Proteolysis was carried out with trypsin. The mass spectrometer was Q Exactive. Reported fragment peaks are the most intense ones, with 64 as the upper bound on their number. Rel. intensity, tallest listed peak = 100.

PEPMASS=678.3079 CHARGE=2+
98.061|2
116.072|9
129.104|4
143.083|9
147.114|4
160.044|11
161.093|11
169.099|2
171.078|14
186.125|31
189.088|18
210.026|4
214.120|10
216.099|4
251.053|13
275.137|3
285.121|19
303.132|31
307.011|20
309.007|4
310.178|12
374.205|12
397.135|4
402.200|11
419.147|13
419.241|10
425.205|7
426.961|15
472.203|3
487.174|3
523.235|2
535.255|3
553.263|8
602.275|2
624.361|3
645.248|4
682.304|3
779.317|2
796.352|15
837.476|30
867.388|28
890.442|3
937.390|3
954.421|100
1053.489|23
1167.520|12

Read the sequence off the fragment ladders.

In neutral form, the 2+ precursor at m/z 678.3079 has a mass of 1354.601 Da.

y ions: C-terminus first, starting mass water plus a proton (19.018):
y1 147.114: +128.096 = K
y2 310.178: +163.064 = Y
y3 425.205: +115.027 = D
y4 553.263: +128.058 = Q
y5 682.304: +129.041 = E
y6 796.352: +114.048 = N
y7 867.388: +71.036 = A
y8 954.421: +87.033 = S
y9 1053.489: +99.068 = V
Difference between MH+ and the last y ion: 302.12 = an unassigned stretch

b ions read from the N-terminal end; the starting point is a proton (1.007):
b2 189.088: +188.081 = possibly G + M, or S + T (order not shown)
b3 303.132: +114.044 = N
b4 402.200: +99.068 = V

So far the sequence reads [gap 188.081]NVSANEQDYK, with masses in place of the unread parts.

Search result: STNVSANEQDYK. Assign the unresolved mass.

188.081: ST, 188.080 by calculation
The whole peptide comes to 1354.600 Da, against 1354.601 measured.

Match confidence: firm, 99%
What each peak is: 129.104 = y1-H2O+ | 147.114 = y1+ | 161.093 = a2+ | 171.078 = b2-H2O+ | 186.125 = int. NV-CO | 189.088 = b2+ | 214.120 = int. NV | 216.099 = int. TN | 275.137 = a3+ | 285.121 = b3-H2O+ | 303.132 = b3+ | 310.178 = y2+ | 374.205 = a4+ | 402.200 = b4+ | 425.205 = y3+ | 472.203 = b5-NH3+ | 535.255 = y4-H2O+ | 553.263 = y4+ | 682.304 = y5+ | 779.317 = y6-NH3+ | 796.352 = y6+ | 867.388 = y7+ | 937.390 = y8-NH3+ | 954.421 = y8+ | 1053.489 = y9+